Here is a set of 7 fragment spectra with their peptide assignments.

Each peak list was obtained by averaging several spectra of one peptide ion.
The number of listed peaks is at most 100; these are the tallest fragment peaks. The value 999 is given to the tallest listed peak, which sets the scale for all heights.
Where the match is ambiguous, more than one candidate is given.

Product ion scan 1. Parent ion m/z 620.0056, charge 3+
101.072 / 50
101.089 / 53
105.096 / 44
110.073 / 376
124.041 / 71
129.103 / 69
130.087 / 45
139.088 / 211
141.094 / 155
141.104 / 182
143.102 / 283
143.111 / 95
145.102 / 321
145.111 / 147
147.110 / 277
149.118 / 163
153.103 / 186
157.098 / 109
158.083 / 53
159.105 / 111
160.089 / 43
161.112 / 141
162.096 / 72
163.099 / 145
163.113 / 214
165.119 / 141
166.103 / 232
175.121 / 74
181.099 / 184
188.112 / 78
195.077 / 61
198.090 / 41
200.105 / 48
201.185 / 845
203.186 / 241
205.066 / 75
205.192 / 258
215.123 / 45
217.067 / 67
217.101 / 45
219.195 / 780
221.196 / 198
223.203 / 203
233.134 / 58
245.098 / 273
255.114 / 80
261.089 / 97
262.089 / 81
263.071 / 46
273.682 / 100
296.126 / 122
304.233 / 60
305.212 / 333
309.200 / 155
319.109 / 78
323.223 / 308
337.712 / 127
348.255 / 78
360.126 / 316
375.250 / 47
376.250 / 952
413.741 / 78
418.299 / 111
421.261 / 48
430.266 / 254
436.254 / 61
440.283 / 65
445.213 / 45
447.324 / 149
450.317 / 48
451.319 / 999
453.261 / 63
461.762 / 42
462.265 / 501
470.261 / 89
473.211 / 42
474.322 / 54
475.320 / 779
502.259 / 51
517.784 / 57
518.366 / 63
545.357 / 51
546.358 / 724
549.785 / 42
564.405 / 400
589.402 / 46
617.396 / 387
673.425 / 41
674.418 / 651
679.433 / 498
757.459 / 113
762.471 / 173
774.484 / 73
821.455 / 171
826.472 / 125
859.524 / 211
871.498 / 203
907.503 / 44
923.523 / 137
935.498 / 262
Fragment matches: 451.319 = y1, 376.250 = b1, 475.320 = b2, 546.358 = b3, 674.418 = b5, 462.265 = y5(2+), 679.433 = y3, 564.405 = y2, 617.396 = b4, 305.212 = whole tag, 360.126 = int. PM[Oxidation]D, 935.498 = b7, 430.266 = y5-64(2+), 859.524 = y5-64, 871.498 = b7-64, 762.471 = y4-64, 821.455 = b6, 447.324 = a2, 923.523 = y5, 826.472 = y4, 757.459 = b6-64, 348.255 = a1, 413.741 = y4(2+), 319.109 = int. GM[Oxidation]N, 453.261 = y5-18(2+), 518.366 = a3, 200.105 = int. AAG, 589.402 = a4, 907.503 = a7, 473.211 = int. PM[Oxidation]DL
Top candidate: [iTRAQ8plex]-AVAAGM[Oxidation]NPM[Oxidation]DLK[iTRAQ8plex]
Match probability: 0.99

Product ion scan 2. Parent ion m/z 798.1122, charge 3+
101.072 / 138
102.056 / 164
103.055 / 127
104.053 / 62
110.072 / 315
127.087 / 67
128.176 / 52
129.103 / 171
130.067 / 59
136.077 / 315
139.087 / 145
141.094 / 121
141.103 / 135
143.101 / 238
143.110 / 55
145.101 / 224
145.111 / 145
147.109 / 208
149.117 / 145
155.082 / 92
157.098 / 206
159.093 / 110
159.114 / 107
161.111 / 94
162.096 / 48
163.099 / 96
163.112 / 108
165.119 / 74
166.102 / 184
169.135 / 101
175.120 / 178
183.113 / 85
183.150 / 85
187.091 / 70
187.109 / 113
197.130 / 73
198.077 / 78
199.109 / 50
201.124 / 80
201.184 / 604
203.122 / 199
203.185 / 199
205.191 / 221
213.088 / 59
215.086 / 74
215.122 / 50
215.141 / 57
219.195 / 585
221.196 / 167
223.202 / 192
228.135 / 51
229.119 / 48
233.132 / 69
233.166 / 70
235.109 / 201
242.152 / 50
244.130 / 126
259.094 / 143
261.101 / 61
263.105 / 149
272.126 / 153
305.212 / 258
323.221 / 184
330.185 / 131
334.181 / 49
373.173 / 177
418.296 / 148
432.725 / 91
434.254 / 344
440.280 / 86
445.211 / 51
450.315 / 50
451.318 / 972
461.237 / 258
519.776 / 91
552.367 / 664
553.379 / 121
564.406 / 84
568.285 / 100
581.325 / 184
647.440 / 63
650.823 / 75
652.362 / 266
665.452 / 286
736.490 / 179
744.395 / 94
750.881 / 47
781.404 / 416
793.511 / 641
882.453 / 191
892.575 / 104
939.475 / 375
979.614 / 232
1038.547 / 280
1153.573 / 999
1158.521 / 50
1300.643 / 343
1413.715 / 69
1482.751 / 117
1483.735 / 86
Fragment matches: 1153.573 = b8, 451.318 = y1, 552.367 = y2, 793.511 = y5, 781.404 = b4, 939.475 = b6, 434.254 = b1, 1300.643 = b9, 665.452 = y3, 1038.547 = b7, 652.362 = b3, 305.212 = whole tag, 979.614 = y7, 882.453 = b5, 581.325 = b2, 736.490 = y4, 373.173 = int. TGVD, 102.056 = E immonium, 272.126 = int. GVD, 244.130 = int. SVG, 553.379 = y2 isotope, 1482.751 = b11-18, 892.575 = y6, 1483.735 = b11-18 isotope, 1413.715 = b10, 647.440 = y3-18, 228.135 = int. VGA, 242.152 = int. GAL
Top candidate: [iTRAQ8plex]-EFAETGVDFISVGALTK[iTRAQ8plex]
Match probability: 0.99

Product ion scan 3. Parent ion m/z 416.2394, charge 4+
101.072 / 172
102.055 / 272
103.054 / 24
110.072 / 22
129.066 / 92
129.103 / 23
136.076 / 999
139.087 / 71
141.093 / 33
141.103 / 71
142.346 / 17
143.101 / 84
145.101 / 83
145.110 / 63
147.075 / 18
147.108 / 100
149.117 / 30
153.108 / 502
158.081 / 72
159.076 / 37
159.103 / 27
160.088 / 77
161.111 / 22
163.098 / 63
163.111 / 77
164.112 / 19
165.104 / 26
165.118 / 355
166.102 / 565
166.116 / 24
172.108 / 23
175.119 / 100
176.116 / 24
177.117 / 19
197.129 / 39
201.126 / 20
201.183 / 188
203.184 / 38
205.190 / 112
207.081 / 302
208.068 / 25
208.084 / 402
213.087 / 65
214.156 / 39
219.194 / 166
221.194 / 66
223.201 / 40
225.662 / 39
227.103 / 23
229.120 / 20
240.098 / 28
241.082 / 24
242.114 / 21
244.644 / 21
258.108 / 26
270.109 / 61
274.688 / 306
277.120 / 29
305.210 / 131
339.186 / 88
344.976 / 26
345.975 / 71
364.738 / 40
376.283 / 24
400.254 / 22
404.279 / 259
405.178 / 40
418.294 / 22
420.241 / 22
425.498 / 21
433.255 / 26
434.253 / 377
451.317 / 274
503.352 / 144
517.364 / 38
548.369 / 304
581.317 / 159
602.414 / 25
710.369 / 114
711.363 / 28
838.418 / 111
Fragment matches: 136.076 = Y immonium, 434.253 = b1, 274.688 = y2(2+), 548.369 = y2, 451.317 = y1, 102.055 = E immonium, 101.072 = Q immonium, 581.317 = b2, 305.210 = whole tag, 710.369 = b3, 838.418 = b4, 405.178 = int. FEQ, 711.363 = b3 isotope
Top candidate: [iTRAQ8plex]-EFEQIYPK[iTRAQ8plex]
Match probability: 0.99

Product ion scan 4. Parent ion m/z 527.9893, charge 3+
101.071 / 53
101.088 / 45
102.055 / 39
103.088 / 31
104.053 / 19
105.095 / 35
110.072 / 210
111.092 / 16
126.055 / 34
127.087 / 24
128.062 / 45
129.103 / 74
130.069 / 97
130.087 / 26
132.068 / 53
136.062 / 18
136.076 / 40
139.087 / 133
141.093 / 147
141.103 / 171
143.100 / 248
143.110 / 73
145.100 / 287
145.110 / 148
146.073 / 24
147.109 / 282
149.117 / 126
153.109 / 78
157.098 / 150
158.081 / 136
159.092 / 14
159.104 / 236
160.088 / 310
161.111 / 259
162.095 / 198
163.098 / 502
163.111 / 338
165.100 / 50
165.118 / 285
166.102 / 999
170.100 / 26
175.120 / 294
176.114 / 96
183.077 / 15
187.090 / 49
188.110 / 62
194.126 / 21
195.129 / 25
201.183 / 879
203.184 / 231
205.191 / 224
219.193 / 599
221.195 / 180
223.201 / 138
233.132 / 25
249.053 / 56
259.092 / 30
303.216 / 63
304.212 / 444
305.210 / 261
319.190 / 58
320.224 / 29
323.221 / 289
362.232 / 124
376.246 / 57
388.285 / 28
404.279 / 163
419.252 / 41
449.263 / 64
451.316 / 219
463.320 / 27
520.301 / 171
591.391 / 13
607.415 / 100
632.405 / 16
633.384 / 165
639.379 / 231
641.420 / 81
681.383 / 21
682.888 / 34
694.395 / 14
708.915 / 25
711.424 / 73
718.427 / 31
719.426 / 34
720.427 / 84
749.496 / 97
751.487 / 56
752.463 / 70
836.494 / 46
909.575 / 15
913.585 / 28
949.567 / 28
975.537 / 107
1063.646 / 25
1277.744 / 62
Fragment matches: 304.212 = y2(2+), 175.120 = y1, 305.210 = whole tag, 520.301 = b3, 633.384 = b4, 362.232 = b1, 975.537 = b7, 607.415 = y2, 449.263 = b2, 836.494 = y4, 949.567 = y5
Top candidate: [iTRAQ8plex]-GSALINDK[iTRAQ8plex]R
Match probability: 0.90

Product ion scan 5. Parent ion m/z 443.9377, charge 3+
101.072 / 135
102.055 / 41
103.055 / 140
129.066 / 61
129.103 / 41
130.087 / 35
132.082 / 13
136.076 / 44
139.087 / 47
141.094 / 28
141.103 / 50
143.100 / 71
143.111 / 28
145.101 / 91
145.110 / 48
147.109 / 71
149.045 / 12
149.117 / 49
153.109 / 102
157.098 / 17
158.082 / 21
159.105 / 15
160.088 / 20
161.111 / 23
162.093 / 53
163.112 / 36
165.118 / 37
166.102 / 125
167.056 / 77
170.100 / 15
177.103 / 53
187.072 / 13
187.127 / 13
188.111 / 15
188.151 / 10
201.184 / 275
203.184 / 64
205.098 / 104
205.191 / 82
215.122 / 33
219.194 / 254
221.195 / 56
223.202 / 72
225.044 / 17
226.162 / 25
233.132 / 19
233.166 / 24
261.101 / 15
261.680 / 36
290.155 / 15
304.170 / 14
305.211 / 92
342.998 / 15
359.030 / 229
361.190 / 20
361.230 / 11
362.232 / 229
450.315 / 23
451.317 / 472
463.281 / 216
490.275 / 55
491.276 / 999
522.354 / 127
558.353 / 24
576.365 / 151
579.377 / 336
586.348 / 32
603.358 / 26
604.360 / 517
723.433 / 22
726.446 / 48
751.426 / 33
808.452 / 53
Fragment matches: 491.276 = b2, 604.360 = b3, 451.317 = y1, 579.377 = y3, 362.232 = b1, 463.281 = a2, 576.365 = a3, 101.072 = int. GA-28, 522.354 = y2, 205.098 = int. FG, 305.211 = whole tag, 129.066 = int. GA, 808.452 = b5, 177.103 = int. FG-28, 726.446 = y4, 102.055 = E immonium, 261.680 = y2(2+), 751.426 = b4, 586.348 = b3-18, 226.162 = y1(2+), 723.433 = a4
Top candidate: [iTRAQ8plex]-GELFGAK[iTRAQ8plex]
Match probability: 0.99

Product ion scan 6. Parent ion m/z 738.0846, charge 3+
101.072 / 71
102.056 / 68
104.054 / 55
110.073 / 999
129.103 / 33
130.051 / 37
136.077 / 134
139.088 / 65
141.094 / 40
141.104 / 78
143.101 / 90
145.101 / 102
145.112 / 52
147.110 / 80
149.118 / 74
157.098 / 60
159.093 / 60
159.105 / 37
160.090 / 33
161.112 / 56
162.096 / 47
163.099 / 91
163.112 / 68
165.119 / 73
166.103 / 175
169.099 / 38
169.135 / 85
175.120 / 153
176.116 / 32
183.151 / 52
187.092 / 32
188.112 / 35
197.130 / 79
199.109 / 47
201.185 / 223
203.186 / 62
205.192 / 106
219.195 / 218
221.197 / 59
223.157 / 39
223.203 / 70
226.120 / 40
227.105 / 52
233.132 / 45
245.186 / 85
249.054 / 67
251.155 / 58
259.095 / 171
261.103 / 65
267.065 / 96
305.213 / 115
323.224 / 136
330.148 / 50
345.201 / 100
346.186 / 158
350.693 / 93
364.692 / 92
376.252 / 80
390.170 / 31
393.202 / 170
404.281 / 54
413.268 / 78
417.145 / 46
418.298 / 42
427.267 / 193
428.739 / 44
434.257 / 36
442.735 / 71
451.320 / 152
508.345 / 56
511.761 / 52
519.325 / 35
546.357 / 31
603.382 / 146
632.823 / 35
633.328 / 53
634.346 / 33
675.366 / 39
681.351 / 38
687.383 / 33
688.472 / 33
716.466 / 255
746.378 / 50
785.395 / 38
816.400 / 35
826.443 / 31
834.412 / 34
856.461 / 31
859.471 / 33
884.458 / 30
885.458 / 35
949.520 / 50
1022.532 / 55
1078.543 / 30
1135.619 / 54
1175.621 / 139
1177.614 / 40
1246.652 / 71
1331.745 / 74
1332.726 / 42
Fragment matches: 110.073 = H immonium, 716.466 = b5, 427.267 = b6(2+), 346.186 = y3, 175.120 = y1, 603.382 = b4, 1175.621 = y10, 136.077 = Y immonium, 305.213 = whole tag, 376.252 = b1, 1246.652 = y11, 102.056 = E immonium, 949.520 = y8, 519.325 = b8(2+), 688.472 = a5, 687.383 = y6, 546.357 = b3, 390.170 = int. PEY
Top candidate: [iTRAQ8plex]-AVAGLHIAPEYVLIDGNR
Match probability: 0.99

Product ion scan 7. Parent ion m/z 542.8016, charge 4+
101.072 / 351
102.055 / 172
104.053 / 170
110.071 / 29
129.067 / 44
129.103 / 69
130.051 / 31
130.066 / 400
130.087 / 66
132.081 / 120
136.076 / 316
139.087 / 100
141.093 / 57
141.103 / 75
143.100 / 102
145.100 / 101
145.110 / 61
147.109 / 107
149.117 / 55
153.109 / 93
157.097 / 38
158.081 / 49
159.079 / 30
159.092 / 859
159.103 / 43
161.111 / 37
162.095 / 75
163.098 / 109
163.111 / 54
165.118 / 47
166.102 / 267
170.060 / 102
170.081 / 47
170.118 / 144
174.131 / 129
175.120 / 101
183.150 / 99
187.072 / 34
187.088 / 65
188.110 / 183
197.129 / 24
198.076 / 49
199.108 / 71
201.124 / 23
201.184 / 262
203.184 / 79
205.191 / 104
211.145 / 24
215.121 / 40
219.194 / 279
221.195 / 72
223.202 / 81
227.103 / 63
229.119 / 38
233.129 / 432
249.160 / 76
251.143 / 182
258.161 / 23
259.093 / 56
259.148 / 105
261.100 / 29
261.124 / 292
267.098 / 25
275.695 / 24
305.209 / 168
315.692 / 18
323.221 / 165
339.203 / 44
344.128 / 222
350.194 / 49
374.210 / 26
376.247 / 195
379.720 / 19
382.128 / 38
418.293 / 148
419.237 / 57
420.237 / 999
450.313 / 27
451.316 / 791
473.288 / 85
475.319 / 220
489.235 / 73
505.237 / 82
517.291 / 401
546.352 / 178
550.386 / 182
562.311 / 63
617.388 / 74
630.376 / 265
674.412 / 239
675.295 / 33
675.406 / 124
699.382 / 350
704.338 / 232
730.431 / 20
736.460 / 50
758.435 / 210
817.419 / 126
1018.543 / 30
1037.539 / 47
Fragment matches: 420.237 = b1, 159.092 = W immonium, 451.316 = y1, 517.291 = b2, 101.072 = Q immonium, 136.076 = Y immonium, 630.376 = b3, 758.435 = b4, 550.386 = y2, 102.055 = E immonium, 305.209 = whole tag, 489.235 = int. PYID, 736.460 = y3, 1037.539 = y6, 339.203 = int. PIQ, 675.295 = int. PYIDGE, 1018.543 = b6, 374.210 = int. PYI, 275.695 = y2(2+), 730.431 = a4
Top candidate: [iTRAQ8plex]-DPIQPYIDGEWVK[iTRAQ8plex]
Match probability: 0.99

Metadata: The origin of the sample is Escherichia coli. For these spectra the fragmentation method was HCD.